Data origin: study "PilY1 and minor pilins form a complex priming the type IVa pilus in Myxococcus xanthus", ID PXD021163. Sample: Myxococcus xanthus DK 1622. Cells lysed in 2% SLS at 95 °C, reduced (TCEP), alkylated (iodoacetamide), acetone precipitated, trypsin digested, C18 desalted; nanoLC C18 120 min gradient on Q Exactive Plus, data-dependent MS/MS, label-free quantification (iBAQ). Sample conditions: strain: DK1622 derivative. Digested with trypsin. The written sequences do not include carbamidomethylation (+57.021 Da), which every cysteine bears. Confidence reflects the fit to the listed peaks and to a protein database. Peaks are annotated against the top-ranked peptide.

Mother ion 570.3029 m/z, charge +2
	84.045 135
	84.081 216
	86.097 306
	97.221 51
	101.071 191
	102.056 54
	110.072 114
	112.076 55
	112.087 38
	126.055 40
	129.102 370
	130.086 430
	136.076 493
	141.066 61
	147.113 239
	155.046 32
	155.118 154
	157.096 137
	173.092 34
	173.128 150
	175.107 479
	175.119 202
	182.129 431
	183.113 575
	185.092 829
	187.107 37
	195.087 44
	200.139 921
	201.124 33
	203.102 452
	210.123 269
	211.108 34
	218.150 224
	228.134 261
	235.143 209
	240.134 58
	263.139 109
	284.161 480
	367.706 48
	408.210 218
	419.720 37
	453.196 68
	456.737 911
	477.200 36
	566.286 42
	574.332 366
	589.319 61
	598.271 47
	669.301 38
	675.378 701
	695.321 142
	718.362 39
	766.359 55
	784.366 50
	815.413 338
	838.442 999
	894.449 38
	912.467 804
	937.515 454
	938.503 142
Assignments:
y(1) 147.113
y(2) 218.150
y(5) 589.319
y(6) 718.362
y(7) 815.413
y(7)++ 408.210
y(8) 912.467
y(8)++ 456.737
b(2) 228.134
y(1)-H2O 129.102
y(1)-NH3 130.086
y(2)-NH3 201.124
y(8)-H2O 894.449
b(2)-H2O 210.123
b(2)-NH3 211.108
a(1) 101.071
a(2) 200.139
internal PPEE 453.196
internal PPEEL 566.286
internal PEELE 598.271
internal PPEELE 695.321
Imm-E-H2O 84.045
Imm-K-NH3 84.081
Imm-L/I 86.097
Imm-E 102.056
First choice: QVPPEELEAK - confident
Formula: C50H82N12O18 | Monoisotopic mass: 1138.5870 Da | Precursor error: +3.7 ppm | Backbone bonds with an ion: 6 of 9 | Observed mass: 1138.591 Da | Stretches of unproven order: Q1-V2, E6-E8